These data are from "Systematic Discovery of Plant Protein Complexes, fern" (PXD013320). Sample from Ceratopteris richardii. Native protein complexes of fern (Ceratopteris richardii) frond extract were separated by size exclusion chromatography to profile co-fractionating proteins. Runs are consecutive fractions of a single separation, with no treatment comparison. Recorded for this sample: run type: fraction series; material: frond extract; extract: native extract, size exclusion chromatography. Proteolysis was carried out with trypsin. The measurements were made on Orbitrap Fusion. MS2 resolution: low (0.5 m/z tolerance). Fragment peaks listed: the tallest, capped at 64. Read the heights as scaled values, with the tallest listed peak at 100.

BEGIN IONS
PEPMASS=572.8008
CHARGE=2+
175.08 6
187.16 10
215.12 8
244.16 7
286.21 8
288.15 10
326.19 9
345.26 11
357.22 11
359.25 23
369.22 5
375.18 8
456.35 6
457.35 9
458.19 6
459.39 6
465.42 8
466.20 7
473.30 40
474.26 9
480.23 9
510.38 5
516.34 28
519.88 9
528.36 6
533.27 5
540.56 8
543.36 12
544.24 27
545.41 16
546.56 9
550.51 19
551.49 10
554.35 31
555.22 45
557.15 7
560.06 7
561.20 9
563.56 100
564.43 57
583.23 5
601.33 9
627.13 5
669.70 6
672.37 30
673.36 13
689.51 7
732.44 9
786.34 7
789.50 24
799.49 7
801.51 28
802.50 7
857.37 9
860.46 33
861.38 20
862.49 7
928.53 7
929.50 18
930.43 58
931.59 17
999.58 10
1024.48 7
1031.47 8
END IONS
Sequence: ITEEQANALR (0.99)
PTMs: none; Molecular formula: C47H81N15O18; Precursor error: -1.2 ppm; Explained intensity: 48%; Bond coverage: 9 of 9; Taxon: Ceratopteris richardii
Peak assignments: parent-H2O++ = 563.56 | y8 = 930.43 | y4 = 473.30 | y6 = 672.37 | y7 = 801.51 | y9++ = 516.34 | y5 = 544.24 | y3 = 359.25 | y8 13C = 931.59 | y6 13C = 673.36 | a2 = 187.16 | y2 = 288.15 | b8 = 857.37 | b5 = 601.33 | b3-H2O = 326.19 | y4 13C = 474.26 | y9 = 1031.47 | b2 = 215.12 | y7 13C = 802.50 | b7 = 786.34 | y4-NH3 = 456.35 | y1 = 175.08 | b5-H2O = 583.23